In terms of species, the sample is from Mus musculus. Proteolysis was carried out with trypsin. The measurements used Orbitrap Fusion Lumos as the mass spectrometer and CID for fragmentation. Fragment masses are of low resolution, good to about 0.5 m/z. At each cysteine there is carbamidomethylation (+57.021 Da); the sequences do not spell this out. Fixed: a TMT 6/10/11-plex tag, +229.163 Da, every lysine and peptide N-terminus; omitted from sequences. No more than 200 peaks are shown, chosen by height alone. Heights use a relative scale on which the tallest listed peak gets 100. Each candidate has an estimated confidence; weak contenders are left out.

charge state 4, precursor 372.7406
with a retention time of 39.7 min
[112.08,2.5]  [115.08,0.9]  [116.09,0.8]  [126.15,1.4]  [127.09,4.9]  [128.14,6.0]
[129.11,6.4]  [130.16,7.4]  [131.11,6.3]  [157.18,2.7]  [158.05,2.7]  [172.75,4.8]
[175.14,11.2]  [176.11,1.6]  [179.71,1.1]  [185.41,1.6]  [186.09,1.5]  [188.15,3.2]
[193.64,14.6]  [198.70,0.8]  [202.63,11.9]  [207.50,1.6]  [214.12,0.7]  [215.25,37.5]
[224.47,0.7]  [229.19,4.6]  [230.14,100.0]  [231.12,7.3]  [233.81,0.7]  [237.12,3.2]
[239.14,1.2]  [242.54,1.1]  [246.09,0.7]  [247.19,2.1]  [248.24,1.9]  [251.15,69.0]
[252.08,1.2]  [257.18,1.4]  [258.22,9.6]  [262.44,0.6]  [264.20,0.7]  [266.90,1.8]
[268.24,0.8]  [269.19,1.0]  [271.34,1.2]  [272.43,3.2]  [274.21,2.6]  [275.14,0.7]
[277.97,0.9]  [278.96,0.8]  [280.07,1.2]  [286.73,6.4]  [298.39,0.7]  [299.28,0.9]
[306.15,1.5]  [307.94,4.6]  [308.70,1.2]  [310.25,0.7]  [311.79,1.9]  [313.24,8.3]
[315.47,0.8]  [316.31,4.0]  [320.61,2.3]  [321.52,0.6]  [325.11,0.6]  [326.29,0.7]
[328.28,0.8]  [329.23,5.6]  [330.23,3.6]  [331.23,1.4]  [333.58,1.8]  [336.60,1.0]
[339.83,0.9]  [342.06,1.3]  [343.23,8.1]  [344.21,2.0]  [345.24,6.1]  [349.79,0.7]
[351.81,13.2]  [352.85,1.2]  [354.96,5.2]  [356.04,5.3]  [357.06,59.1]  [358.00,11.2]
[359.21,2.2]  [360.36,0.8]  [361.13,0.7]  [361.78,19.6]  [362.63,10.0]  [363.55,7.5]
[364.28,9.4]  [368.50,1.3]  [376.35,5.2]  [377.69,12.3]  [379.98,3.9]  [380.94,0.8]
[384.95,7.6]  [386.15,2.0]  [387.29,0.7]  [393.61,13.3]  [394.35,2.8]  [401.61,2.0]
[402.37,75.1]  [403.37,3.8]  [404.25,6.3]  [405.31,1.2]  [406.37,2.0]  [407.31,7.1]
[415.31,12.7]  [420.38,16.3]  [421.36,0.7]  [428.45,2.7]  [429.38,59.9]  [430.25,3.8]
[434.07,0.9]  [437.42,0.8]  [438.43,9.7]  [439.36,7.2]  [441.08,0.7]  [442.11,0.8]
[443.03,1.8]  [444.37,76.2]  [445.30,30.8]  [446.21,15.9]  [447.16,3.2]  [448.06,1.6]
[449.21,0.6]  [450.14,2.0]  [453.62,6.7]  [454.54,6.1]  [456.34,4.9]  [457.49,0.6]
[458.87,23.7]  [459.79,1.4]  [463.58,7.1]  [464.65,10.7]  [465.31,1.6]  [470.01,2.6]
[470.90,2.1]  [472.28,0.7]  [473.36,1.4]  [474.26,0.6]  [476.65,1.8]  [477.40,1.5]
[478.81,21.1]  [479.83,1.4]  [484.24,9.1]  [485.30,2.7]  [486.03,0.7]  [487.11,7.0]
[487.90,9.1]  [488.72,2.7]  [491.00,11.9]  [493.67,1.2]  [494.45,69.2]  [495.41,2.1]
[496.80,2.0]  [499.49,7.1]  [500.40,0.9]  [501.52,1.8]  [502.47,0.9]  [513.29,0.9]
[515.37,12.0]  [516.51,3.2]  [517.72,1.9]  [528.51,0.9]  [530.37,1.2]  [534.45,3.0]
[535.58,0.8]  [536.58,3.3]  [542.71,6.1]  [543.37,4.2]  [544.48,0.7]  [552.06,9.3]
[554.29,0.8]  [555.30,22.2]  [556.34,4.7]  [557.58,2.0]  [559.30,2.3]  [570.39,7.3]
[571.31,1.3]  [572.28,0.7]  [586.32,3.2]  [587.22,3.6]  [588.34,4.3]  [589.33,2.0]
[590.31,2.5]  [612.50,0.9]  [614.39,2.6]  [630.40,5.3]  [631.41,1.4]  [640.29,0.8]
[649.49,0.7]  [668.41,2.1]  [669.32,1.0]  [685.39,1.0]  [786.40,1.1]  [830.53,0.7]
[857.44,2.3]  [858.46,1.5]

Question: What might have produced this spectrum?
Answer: RDAITAVRK
Confidence: near certain, 99%
Could also be: n/a

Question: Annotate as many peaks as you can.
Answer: b1²⁺ at 193.64, b2²⁺ at 251.15, b4²⁺ at 343.23, y4²⁺ at 351.81, y1 at 376.35, y5²⁺ at 402.37, b6-H2O²⁺ at 420.38, b6²⁺ at 429.38, y6²⁺ at 458.87, b7²⁺ at 478.81, b2-NH3 at 484.24, b2-NH3 M+1 at 485.30, y7²⁺ at 494.45, y2-NH3 at 515.37, y2-NH3 M+1 at 516.51, y8²⁺ at 552.06, b3-NH3 at 555.30, b3-NH3 M+1 at 556.34, b6 at 857.44, b6 M+1 at 858.46

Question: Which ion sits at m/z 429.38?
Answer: Assignment for m/z 429.38: b6²⁺, i.e. the first 6 residues (RDAITA), charge 2+.

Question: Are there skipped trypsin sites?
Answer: After R1 and R8; 2 in total.